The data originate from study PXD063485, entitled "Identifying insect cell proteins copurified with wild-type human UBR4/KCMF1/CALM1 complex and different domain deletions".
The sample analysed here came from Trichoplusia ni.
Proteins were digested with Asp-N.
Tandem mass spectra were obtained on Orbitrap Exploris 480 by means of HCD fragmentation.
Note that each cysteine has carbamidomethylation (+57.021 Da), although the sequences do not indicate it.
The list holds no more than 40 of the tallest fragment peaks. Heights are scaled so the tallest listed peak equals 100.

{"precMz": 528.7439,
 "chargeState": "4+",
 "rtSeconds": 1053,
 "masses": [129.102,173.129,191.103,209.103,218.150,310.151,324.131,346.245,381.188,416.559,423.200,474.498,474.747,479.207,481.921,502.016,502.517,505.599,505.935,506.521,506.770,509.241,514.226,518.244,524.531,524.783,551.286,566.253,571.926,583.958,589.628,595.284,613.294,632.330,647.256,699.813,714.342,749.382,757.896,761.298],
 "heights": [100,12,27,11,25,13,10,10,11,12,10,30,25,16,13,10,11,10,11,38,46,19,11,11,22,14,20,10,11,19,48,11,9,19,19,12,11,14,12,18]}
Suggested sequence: DTRCNNTSKPSHTVDAHTA
ID confidence: 0.90
Mods: only the fixed ones
Chemical formula: C83H134N30O33S
Monoisotopic mass: 2110.9450 Da
Matched intensity: 27%
Organism: Trichoplusia ni
Residues whose order the peaks leave open: D1-N5, T7-K9, P10-H12, A16-H17, T18-A19
Peaks accounted for: y2 (191.103), y3-H2O (310.151), b5^2 (324.131), y4-H2O (381.188), internal-PSHT (423.200), y10-H2O^2 (509.241), y5 (514.226), y10^2 (518.244), b15^3 (571.926), y6-H2O (595.284), y6 (613.294), b5 (647.256), b12^2 (699.813), y7 (714.342), b6 (761.298)